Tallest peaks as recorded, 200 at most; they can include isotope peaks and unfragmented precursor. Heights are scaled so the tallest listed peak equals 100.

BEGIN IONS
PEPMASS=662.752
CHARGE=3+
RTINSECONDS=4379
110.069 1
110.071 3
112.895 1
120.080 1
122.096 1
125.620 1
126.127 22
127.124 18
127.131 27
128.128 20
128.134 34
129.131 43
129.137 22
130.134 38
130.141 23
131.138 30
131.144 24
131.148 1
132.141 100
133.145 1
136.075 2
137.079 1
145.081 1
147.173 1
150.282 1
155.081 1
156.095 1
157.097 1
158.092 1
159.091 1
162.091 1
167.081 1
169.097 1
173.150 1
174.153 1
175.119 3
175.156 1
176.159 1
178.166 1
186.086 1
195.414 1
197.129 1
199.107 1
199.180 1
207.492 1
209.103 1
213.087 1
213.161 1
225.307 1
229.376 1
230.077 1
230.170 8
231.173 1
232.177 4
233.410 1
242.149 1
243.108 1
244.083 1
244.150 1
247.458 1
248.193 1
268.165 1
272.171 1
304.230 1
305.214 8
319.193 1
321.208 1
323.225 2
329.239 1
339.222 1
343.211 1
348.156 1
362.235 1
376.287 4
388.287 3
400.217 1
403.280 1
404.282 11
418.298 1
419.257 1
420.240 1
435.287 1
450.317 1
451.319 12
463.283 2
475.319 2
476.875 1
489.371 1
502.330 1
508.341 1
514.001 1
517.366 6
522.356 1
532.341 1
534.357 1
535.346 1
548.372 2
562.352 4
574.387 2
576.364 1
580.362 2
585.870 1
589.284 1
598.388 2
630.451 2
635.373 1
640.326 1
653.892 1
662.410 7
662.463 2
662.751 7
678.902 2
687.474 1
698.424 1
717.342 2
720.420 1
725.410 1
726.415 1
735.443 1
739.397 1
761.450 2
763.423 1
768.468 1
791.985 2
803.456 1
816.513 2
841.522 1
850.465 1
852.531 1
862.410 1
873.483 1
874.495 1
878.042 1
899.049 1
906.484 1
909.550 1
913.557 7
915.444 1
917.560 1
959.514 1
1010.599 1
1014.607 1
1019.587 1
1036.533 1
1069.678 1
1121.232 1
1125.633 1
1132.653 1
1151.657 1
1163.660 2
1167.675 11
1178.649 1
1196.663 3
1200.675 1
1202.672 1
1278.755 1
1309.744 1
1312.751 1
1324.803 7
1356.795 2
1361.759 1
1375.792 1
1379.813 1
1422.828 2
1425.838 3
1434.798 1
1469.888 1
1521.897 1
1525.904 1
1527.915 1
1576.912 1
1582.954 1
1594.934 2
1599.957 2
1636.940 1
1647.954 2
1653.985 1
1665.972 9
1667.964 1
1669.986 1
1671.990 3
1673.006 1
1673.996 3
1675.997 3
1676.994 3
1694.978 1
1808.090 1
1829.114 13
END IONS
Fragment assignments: 451.319 = y1, 580.362 = y2, 1069.678 = y4, 535.346 = y4^2+, 585.870 = y5^2+, 1356.795 = y7, 678.902 = y7^2+, 1469.888 = y8, 735.443 = y8^2+, 1582.954 = y9, 791.985 = y9^2+, 404.282 = b1, 517.366 = b2, 630.451 = b3, 687.474 = b4, 816.513 = b5, 917.560 = b6, 768.468 = b9^2+, 562.352 = y2-18, 376.287 = a1, 489.371 = a2, 662.751 = parent^3+, 720.420 = int ETGK[+304.2071], 305.214 = intact tag, 126.127 = tag reporter, 127.124 = tag reporter, 127.131 = tag reporter, 128.128 = tag reporter, 128.134 = tag reporter, 129.131 = tag reporter, 129.137 = tag reporter, 130.134 = tag reporter, 130.141 = tag reporter, 131.138 = tag reporter, 131.144 = tag reporter, 131.148 = tag reporter, 132.141 = tag reporter, 133.145 = tag reporter
Likeliest peptide: [+304.2071]-VLLGETGK[+304.2071]EK[+304.2071], probability 0.99
Mods: a TMTpro tag on the N-terminus, a TMTpro tag on K8 and a TMTpro tag on K10
Chemical formula: C71[13C]21H159N15[15N]6O25
Theoretical neutral mass: 1985.2343 Da
Share of listed intensity explained: 71%
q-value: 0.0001
Observed mass: 1985.234 Da

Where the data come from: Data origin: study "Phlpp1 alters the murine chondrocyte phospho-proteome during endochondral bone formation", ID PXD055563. The sample originates from Mus musculus. The sample: material: chondrocytes; extract: total protein (unenriched); fraction: 04. The protein sample was treated with trypsin for digestion. Instrument for these spectra: Orbitrap Fusion Lumos.